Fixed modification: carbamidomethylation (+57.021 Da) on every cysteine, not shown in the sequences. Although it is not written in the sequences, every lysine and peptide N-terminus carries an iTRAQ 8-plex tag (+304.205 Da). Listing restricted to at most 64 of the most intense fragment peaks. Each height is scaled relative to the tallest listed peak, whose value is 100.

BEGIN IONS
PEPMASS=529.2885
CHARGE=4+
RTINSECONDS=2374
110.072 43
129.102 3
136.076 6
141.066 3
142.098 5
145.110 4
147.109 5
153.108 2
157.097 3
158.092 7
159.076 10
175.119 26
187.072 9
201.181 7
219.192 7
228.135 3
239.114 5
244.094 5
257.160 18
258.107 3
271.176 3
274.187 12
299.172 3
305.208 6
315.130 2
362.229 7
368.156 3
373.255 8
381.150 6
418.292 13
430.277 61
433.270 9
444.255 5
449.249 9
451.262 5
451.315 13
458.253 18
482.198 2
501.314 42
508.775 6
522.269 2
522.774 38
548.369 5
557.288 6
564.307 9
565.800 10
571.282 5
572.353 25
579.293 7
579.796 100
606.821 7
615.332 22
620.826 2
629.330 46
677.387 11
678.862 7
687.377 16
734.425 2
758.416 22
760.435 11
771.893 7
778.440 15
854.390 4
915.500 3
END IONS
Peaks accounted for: 175.12 y1 +R, 274.19 y2 +V, 373.26 y3 +V, 430.28 y4 +G, 501.31 y5 +A, 572.35 y6 +A, 687.38 y7 +D, 758.42 y8 +A, 362.23 b1 +G, 433.27 b2 +A, 564.31 b3 +M, 677.39 b4 +L, 778.44 b5 +T, 915.50 b6 +H, 458.25 b6(2+), 522.77 b7(2+) +E, 579.80 b8(2+) +N, 629.33 b9(2+) +V, 678.86 b10(2+) +V, 771.89 b12(2+) +AD, 158.09 y1-NH3, 257.16 y2-NH3, 760.44 b5-H2O, 449.25 b6-H2O(2+), 571.28 b8-NH3(2+), 129.10 internal GV-CO, 157.10 internal GV, 159.08 internal AD-CO, 187.07 internal AD, 228.14 internal AGV, 239.11 internal TH, 244.09 internal EN, 258.11 internal ADA, 299.17 internal AAGV, 315.13 internal DAAG, 368.16 internal THE, 381.15 internal HEN, 482.20 internal THEN, 110.07 imm H
Interpretation: GAMLTHENVVADAAGVVR
Confidence in the match: 99%
Modified residues: only the fixed ones | Monoisotopic mass: 2113.1257 Da | Precursor mass error: -0.4 ppm | Share of listed intensity explained: 80% | Bond coverage: 17 of 17 | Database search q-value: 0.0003 | Residues the ladder does not order: none

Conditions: The digesting enzyme was trypsin. Recorded on Q Exactive.